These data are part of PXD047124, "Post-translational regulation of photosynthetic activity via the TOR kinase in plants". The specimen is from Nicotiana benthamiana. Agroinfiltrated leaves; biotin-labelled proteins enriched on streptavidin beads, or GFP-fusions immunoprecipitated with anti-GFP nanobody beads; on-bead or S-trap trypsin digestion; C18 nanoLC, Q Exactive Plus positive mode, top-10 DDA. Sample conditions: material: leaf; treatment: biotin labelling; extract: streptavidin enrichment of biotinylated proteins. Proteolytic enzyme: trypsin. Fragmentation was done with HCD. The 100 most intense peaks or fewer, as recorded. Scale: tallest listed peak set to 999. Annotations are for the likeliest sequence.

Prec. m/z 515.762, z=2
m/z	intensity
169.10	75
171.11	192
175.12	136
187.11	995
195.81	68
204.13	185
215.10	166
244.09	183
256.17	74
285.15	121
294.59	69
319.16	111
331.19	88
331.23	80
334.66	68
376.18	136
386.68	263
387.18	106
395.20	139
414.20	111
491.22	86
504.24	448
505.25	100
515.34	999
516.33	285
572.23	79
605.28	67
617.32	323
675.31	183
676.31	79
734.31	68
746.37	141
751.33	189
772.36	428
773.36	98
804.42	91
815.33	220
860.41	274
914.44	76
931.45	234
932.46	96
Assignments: y2 +GK (204.13), y3 +N[+0.9840] (319.16), y4 +G (376.18), y6 +GA (504.24), y7 +L (617.32), y8 +E (746.37), y9 +N (860.41), y10 +A (931.45), b2 +VA (171.11), b3 +N (285.15), b4 +E (414.20), y2-NH3 (187.11), NE internal (244.09), y6 isotope (505.25), y10 isotope (932.46)
Proposed sequence: VANELGAGN[+0.9840]GK
Certainty: confident, 98%
Next best: -
PTMs: deamidation on N9
Molecular formula: C42H71N13O17
Calculated mass: 1029.5091 Da
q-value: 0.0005
Source protein: Protein DETOXIFICATION 27-like isoform X1 (LOC107795825, A0AC58SI01)
Observed mass: 1029.509 Da
Order not shown by the fragments: G6-A7, G10-K11